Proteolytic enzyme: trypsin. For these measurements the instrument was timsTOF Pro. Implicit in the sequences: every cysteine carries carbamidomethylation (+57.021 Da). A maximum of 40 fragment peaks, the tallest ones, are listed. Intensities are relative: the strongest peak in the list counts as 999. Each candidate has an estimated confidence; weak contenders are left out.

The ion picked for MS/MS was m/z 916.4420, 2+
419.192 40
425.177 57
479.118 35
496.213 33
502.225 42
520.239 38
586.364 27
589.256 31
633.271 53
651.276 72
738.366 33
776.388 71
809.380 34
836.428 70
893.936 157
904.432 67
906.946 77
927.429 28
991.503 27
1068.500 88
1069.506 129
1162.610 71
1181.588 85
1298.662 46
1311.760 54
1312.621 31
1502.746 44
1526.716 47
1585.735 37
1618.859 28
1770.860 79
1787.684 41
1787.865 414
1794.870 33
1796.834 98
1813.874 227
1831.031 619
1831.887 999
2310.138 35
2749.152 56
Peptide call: FVGDTMIYENEVTWK [90%]
Modified residues: none
Formula: C84H122N18O26S
Backbone bonds with an ion: 7 of 14
Precursor neutral mass: 1830.869 Da
Residues whose order the peaks leave open: F1-V2, G3-D4, N10-K15
Peak assignments: 776.388 = y6 | 1068.500 = y8 | 1181.588 = y9 | 1312.621 = y10 | 1585.735 = y13 | 419.192 = b4 | 520.239 = b5 | 651.276 = b6 | 927.429 = b8 | 502.225 = b5-H2O | 633.271 = b6-H2O